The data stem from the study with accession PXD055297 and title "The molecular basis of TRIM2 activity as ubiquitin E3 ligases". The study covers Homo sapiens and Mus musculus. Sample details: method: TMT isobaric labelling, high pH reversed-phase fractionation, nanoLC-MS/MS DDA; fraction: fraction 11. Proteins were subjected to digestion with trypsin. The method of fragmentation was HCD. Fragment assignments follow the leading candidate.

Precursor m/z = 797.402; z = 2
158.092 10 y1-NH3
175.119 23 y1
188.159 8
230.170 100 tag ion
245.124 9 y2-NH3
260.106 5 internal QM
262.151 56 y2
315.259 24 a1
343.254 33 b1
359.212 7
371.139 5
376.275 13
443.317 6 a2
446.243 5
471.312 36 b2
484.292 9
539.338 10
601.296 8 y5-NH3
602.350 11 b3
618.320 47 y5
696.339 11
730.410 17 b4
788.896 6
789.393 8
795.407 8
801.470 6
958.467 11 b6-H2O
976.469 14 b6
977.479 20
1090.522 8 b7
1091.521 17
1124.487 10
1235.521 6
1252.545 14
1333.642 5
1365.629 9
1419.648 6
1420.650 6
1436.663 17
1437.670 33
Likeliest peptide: (tmt)-LQMQMDNLESR
Reliability: 99%
Close rivals: none in contention
Elemental formula: C62[13C]4H113N18[15N]O22S2
Matched intensity: 64%
Residues the ladder does not order: M5-D6, L8-E9